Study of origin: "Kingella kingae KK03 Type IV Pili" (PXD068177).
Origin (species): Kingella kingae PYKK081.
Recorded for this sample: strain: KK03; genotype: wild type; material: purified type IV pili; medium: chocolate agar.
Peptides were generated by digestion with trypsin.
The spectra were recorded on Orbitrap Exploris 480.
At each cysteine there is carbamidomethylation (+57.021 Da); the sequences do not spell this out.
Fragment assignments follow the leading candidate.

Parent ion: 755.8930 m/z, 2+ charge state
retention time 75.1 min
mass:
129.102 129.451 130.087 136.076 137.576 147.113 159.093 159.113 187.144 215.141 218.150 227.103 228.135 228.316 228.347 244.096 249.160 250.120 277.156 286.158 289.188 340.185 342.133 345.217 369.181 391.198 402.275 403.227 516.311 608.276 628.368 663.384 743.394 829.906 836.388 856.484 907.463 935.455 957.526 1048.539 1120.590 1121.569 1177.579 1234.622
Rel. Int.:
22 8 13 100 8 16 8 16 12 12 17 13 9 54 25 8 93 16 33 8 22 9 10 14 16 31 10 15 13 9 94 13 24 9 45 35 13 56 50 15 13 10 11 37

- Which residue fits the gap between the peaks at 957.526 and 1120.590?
  The gap amounts to 163.064; the matching residue is tyrosine (Y) at residue mass 163.063.

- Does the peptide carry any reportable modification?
  Negative.

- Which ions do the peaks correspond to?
  147.113: y1
218.150: y2
289.188: y3
402.275: y4
628.368: y6
743.394: y7
856.484: y8
957.526: y9
1120.590: y10
277.156: b2
391.198: b3
129.102: y1-H2O
130.087: y1-NH3
249.160: a2
187.144: internal-TL-CO
215.141: internal-TL
227.103: internal-PE
228.135: internal-IN
340.185: internal-PEI
342.133: internal-DPE
136.076: Y immonium

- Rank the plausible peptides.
  YINYTLDPEIAAK
Confidence: almost certain, 99%